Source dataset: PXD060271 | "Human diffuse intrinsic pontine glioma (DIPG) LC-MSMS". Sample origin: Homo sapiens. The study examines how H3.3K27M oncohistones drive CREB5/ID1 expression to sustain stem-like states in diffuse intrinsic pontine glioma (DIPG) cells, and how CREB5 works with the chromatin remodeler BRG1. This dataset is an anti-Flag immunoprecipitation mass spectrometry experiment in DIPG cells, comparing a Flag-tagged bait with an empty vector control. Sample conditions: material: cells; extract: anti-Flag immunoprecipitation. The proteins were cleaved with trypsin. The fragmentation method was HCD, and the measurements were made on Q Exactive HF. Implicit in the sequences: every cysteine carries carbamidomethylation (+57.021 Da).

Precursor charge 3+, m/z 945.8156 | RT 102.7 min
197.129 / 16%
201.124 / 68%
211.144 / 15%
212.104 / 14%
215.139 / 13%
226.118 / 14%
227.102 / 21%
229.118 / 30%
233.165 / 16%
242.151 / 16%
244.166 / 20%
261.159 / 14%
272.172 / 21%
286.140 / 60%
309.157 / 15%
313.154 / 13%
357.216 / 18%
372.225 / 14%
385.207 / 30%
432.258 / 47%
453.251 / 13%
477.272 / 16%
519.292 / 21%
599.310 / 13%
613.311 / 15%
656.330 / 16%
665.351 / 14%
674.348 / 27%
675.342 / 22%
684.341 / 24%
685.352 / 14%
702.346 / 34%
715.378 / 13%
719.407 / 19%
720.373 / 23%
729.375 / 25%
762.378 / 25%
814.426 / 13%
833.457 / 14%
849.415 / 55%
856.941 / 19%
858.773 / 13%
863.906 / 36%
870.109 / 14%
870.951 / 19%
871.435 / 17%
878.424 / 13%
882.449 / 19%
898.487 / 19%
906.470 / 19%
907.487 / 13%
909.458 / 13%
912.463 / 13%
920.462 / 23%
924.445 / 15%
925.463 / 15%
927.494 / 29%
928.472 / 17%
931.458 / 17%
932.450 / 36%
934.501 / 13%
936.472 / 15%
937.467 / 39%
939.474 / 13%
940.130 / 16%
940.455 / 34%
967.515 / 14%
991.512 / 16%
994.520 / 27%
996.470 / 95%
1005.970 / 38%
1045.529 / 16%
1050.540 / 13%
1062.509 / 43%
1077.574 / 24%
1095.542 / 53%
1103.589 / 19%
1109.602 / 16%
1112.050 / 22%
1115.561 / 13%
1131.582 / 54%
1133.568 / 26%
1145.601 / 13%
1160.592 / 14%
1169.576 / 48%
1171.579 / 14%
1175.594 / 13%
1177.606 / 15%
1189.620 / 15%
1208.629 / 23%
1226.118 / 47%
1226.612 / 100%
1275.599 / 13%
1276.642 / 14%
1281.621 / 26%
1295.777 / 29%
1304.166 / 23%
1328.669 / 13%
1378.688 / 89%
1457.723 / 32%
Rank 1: not identified